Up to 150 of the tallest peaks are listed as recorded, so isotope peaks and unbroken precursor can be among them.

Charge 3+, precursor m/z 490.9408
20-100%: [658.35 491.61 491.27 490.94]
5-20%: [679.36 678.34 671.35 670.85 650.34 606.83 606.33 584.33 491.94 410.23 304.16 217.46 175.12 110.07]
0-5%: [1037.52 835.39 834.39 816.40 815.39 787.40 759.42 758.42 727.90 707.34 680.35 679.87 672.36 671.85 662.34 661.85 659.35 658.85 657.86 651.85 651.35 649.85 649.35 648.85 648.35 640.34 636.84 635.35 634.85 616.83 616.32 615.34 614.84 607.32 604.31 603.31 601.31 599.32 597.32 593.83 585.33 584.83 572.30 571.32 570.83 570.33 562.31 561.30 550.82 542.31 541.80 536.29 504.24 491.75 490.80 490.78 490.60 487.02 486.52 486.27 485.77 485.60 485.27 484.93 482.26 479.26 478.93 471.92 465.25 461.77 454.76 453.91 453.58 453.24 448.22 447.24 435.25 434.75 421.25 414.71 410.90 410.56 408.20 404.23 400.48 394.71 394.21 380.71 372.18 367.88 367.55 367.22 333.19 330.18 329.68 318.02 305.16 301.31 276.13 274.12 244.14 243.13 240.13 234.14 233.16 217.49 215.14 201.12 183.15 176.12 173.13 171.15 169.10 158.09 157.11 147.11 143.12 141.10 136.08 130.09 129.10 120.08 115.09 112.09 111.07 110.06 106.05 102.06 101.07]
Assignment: IEELARRVAEER
Assignment confidence: 99%
Other possibilities: none
Mass error: +3.8 ppm | Matched intensity: 65% | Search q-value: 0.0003 | Protein: Ensconsin (Map7, O88735) | Organism: Mus musculus
Interpreted peaks: 490.94: parent³⁺ | 491.27: parent³⁺ M+1 | 491.61: parent³⁺ M+2 | 670.85: y11-NH3²⁺ | 671.35: y11-NH3²⁺ M+1 | 606.33: y10-NH3²⁺ | 491.94: parent³⁺ M+3 | 410.23: y10³⁺ | 304.16: y2 | 679.36: y11²⁺ | 584.33: b10²⁺ | 175.12: y1 | 606.83: y10-NH3²⁺ M+1 | 410.56: y10³⁺ M+1 | 215.14: a2 | 648.85: b11²⁺ | 485.27: b4 | 671.85: y11-NH3²⁺ M+2 | 584.83: b10²⁺ M+1 | 367.22: y9³⁺ | 649.35: b11²⁺ M+1 | 243.13: b2 | 585.33: b10²⁺ M+2 | 541.80: y9-NH3²⁺ | 614.84: y10²⁺ | 453.24: y11³⁺ | 640.34: b11-NH3²⁺ | 434.75: b7²⁺ | 112.09: imm R-NH3 | 603.31: y5 | 649.85: b11²⁺ M+2 | 410.90: y10³⁺ M+2 | 542.31: y9-NH3²⁺ M+1 | 367.55: y9³⁺ M+1 | 484.93: parent-H2O³⁺ | 615.34: y10²⁺ M+1 | 453.58: y11³⁺ M+1 | 102.06: imm E | 367.88: y9³⁺ M+2 | 604.31: y5 M+1 | 372.18: b3 | 504.24: y4 | 453.91: y11³⁺ M+2 | 158.09: y1-NH3 | 157.11: y1-H2O | 244.14: b2 M+1 | 486.27: b4 M+1 | 176.12: y1 M+1

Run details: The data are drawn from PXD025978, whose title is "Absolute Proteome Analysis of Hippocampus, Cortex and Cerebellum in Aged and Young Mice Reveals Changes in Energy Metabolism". The sample comes from Mus musculus. Conditions of this sample: strain: C57BL/10J; extract: SDS lysate, MED FASP LysC and trypsin digest. Proteins were subjected to digestion with trypsin. The fragmentation method was HCD, and the measurements were made on Q Exactive HF.